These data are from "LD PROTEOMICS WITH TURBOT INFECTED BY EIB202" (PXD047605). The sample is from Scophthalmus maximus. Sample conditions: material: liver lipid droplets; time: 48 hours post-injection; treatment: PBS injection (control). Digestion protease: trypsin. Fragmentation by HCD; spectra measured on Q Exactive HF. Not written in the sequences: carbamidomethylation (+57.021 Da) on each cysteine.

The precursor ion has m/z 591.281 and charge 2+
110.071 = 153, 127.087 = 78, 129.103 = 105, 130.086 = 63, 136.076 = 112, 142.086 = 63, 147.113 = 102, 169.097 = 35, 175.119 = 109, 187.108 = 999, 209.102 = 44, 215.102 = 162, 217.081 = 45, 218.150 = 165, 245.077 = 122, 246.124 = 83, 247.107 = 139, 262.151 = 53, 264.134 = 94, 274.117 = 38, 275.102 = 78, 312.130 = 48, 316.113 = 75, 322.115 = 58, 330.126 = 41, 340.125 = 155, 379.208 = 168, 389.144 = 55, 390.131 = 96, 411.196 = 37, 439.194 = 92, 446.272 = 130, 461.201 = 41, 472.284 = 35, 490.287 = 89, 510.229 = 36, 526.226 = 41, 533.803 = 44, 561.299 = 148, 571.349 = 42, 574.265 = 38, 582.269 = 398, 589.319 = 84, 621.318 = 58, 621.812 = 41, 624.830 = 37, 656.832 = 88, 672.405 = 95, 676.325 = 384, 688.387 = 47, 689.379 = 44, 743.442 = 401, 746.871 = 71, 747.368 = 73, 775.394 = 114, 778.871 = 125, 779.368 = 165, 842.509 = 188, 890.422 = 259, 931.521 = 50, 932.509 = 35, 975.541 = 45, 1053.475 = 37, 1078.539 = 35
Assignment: QYDVDDALSR (90%)
Modified residues: none; Chemical formula: C49H76N14O20; Monoisotopic mass: 1180.5360 Da; Bonds covered: 8 of 9; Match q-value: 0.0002; Residues the ladder does not order: A7-L8
Interpreted peaks:
175.119: y1
262.151: y2
446.272: y4
561.299: y5
676.325: y6
775.394: y7
890.422: y8
1053.475: y9
274.117: b2-H2O
275.102: b2-NH3
389.144: b3-H2O
390.131: b3-NH3
264.134: a2
582.269: precursor-H2O++
136.076: imm(Y)